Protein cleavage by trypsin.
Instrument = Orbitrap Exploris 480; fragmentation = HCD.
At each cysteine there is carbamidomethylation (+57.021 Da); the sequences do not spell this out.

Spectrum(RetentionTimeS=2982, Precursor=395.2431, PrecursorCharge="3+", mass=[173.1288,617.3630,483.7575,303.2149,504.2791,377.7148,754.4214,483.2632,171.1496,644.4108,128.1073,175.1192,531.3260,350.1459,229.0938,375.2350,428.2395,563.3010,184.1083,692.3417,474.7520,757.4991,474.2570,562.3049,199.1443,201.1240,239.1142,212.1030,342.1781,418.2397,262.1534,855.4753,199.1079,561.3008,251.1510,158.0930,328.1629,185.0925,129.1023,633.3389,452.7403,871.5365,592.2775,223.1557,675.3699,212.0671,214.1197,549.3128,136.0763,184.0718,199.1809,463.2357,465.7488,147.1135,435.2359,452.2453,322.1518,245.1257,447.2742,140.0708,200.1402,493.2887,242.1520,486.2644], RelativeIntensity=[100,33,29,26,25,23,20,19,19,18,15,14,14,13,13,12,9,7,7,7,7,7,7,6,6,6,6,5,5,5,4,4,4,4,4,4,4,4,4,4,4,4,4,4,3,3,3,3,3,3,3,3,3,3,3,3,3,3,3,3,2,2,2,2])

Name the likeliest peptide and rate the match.
* VVNNLIIDKR: firm

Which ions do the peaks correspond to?
158.0930 y1-NH3 | 171.1496 a2 | 175.1192 y1 | 199.1443 b2 | 303.2149 y2 | 418.2397 y3 | 493.2887 y8 2+ | 531.3260 y4 | 644.4108 y5 | 757.4991 y6 | 871.5365 y7

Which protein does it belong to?
Low molecular mass lipoprotein PBMHPC-23 (P09338), residues 68 to 77 (other genes whose proteins hold it: 4).

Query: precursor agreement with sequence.
The deviation from the calculated m/z of 395.2434 is -0.8 ppm.

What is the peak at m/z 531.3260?
The annotation at m/z 531.3260 is y4, which stands for the last 4 residues (IDKR), charge 1+.